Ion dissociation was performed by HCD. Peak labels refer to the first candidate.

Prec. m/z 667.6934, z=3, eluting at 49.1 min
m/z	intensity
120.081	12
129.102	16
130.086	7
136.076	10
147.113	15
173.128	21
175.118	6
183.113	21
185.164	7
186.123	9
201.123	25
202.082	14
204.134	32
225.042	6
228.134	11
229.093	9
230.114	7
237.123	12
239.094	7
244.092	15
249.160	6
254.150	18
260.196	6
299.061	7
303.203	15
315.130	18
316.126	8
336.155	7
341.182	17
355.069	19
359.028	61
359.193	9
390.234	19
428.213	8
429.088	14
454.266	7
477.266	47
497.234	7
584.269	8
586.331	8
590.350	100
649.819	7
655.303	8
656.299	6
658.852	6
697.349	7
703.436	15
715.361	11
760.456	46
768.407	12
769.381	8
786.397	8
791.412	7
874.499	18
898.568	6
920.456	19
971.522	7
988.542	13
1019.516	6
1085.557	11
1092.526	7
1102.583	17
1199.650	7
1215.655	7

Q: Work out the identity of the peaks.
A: y1 +K 147.113, y2 +G 204.134, y3 +V 303.203, y4 +S 390.234, y5 +S 477.266, y6 +L 590.350, y7 +I 703.436, y8 +G 760.456, y9 +N 874.499, y10 +N 988.542, y11 +N 1102.583, b2 +LS 201.123, b4 +AS 359.193, b7 +INE 715.361, b8 +A 786.397, y1-H2O 129.102, y1-NH3 130.086, y2-H2O 186.123, y10-NH3 971.522, y11-NH3 1085.557, b2-H2O 183.113, b3-H2O 254.150, b4-H2O 341.182, b5-H2O 454.266, b7-H2O 697.349, a2 173.128, internal IN 228.134, internal NN 229.093, internal NE 244.092, internal NEA 315.130, internal INEA 428.213

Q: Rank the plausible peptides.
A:
  LSASINEALNNNGILSSVGK - 99%

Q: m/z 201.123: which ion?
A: m/z 201.123 represents b2, namely the first 2 residues (LS), charge 1+.